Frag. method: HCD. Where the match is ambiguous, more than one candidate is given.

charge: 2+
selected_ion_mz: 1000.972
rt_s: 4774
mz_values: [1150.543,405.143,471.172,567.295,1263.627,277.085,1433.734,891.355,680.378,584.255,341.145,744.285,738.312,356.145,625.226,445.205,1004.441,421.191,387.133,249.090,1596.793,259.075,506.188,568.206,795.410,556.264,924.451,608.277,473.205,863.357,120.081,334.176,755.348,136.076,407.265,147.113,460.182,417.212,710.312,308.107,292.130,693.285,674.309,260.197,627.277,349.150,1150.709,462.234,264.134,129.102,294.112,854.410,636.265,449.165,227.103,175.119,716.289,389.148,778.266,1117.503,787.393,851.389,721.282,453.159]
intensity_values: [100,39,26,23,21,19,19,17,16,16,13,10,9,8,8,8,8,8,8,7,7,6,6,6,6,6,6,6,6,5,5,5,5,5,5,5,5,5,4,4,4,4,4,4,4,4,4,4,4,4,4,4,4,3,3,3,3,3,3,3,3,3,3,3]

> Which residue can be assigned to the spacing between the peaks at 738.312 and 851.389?
The residue mass of leucine or isoleucine (L/I) is 113.084, which matches the gap of 113.077.

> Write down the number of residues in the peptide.
A total of 16 residues.

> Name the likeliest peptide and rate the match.
1. M(+15.99)EQYGLIPEEDIC(+57.02)FIK, very strong, 99%

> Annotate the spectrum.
{"immonium F": 120.08, "y1-18": 129.10, "immonium Y": 136.08, "y1": 147.11, "PE internal": 227.10, "a2": 249.09, "b2-18": 259.08, "y2": 260.20, "QY-28 internal": 264.13, "b2": 277.09, "QY internal": 292.13, "C(+57.02)F internal": 308.11, "YGL internal": 334.18, "b3-64": 341.15, "QYG internal": 349.15, "PEE internal": 356.15, "b3-18": 387.13, "DIC(+57.02) internal": 389.15, "b3": 405.14, "y3": 407.27, "IC(+57.02)F internal": 421.19, "QYGL internal": 462.23, "PEED internal": 471.17, "y4": 567.30, "b4": 568.21, "PEEDI internal": 584.26, "b5": 625.23, "b6-64": 674.31, "y5": 680.38, "a6": 710.31, "b6-17": 721.28, "b6": 738.31, "PEEDIC(+57.02) internal": 744.29, "b7-64": 787.39, "y6": 795.41, "b7": 851.39, "y14-17^2": 854.41, "y7": 924.45, "y9": 1150.54, "y10": 1263.63, "y12": 1433.73, "y13": 1596.79}

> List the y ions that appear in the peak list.
y1, y2, y3, y4, y5, y6, y7, y9, y10, y12 and y13.

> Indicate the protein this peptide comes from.
Deoxynucleoside triphosphate triphosphohydrolase SAMHD1 (SAMHD1, Q9Y3Z3), residues 254 to 269.

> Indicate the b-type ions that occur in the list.
b2, b3, b4, b5, b6 and b7.

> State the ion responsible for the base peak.
The signal at m/z 1150.543 is annotated y9: the last 9 residues (PEEDICFIK), charge 1+.